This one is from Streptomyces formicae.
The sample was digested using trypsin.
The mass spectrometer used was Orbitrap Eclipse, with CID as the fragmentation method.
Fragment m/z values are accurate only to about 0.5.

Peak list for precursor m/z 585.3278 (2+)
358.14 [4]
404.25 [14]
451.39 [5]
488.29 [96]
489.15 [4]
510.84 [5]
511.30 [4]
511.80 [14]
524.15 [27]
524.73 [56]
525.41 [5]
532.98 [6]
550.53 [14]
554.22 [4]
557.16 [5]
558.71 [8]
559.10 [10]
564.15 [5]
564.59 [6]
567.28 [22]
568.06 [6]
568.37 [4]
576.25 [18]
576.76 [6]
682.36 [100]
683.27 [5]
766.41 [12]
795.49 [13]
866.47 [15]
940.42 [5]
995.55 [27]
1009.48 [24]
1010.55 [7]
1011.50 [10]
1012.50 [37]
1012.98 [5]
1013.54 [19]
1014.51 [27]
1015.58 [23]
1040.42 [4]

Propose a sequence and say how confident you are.
1. [TMTpro]-VYDLAER (0.99)

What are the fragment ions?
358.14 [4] y3-NH3
404.25 [14] b1
451.39 [5] unknown
488.29 [96] y4
489.15 [4] y4 M+1
510.84 [5] unknown
511.30 [4] unknown
511.80 [14] unknown
524.15 [27] unknown
524.73 [56] unknown
525.41 [5] unknown
532.98 [6] unknown
550.53 [14] unknown
554.22 [4] unknown
557.16 [5] unknown
558.71 [8] unknown
559.10 [10] unknown
564.15 [5] unknown
564.59 [6] unknown
567.28 [22] b2
568.06 [6] unknown
568.37 [4] unknown
576.25 [18] precursor-H2O(2+)
576.76 [6] unknown
682.36 [100] b3
683.27 [5] b3 M+1
766.41 [12] y6
795.49 [13] b4
866.47 [15] b5
940.42 [5] unknown
995.55 [27] b6
1009.48 [24] unknown
1010.55 [7] unknown
1011.50 [10] unknown
1012.50 [37] unknown
1012.98 [5] unknown
1013.54 [19] unknown
1014.51 [27] unknown
1015.58 [23] unknown
1040.42 [4] unknown